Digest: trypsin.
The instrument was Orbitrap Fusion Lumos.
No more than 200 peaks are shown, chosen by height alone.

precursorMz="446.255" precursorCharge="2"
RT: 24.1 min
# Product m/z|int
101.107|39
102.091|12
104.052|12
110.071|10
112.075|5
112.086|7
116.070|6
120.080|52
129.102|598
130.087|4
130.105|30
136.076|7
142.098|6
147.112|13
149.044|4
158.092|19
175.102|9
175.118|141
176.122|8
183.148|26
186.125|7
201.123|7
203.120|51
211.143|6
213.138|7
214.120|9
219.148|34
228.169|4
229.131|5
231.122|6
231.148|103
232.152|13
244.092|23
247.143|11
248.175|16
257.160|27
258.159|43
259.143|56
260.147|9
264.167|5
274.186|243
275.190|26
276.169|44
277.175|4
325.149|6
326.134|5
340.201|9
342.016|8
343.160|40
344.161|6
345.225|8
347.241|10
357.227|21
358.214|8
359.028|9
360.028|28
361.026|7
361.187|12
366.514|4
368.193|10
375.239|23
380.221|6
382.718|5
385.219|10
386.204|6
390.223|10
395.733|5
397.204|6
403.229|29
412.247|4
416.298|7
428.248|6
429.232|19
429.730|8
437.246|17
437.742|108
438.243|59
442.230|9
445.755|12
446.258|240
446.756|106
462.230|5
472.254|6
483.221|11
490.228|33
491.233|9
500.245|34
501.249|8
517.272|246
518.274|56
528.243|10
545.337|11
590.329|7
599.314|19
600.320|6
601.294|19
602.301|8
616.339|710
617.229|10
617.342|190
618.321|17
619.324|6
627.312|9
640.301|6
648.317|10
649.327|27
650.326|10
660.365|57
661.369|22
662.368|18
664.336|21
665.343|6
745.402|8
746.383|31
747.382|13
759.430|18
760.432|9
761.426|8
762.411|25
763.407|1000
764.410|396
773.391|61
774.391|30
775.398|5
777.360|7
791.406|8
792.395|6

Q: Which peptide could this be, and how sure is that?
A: KFVNEVR - 99%

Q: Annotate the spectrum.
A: y1+ at 175.118, y2+ at 274.186, y3+ at 403.229, y4+ at 517.272, y5+ at 616.339, y6+ at 763.407, b2+ at 276.169, b3+ at 375.239, b5+ at 618.321, y1-NH3+ at 158.092, y2-NH3+ at 257.160, y3-H2O+ at 385.219, y3-NH3+ at 386.204, y4-NH3+ at 500.245, y5-NH3+ at 599.314, y6-H2O+ at 745.402, y6-NH3+ at 746.383, b2-H2O+ at 258.159, b3-H2O+ at 357.227, b3-NH3+ at 358.214, b4-NH3+ at 472.254, b5-NH3+ at 601.294, a1+ at 101.107, a2+ at 248.175, a3+ at 347.241, a5+ at 590.329, parent-H2O++ at 437.246, parent-NH3++ at 437.742, int(VN-CO) at 186.125, int(VN) at 214.120, int(FV-CO) at 219.148, int(NE) at 244.092, int(FV) at 247.143, int(VNE-H2O) at 325.149, int(VNE) at 343.160, int(FVN) at 361.187, int(VNEV) at 442.230, int(FVNE) at 490.228, immonium R-NH3 at 112.086, immonium F at 120.080, y1+ iso1 at 176.122, y2+ iso1 at 275.190, b2+ iso1 at 277.175, int(VNE) iso1 at 344.161, parent-NH3++ iso1 at 438.243, int(FVNE) iso1 at 491.233, y4-NH3+ iso1 at 501.249, y4+ iso1 at 518.274, y5-NH3+ iso1 at 600.320, b5-NH3+ iso1 at 602.301, y5+ iso1 at 617.342, b5+ iso1 at 619.324, y6-NH3+ iso1 at 747.382, y6+ iso1 at 764.410

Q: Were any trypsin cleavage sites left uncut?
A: No cut occurred after K1, so the count is 1.

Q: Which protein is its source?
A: V-type proton ATPase 116 kDa subunit a 1 (ATP6V0A1, Q93050), residues 50 to 56; the same sequence is also encoded elsewhere (other genes: 1).

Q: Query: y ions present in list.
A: y1, y2, y3, y4, y5 and y6.

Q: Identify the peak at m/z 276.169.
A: What appears at m/z 276.169 is b2+, namely the first 2 residues (KF), charge 1+.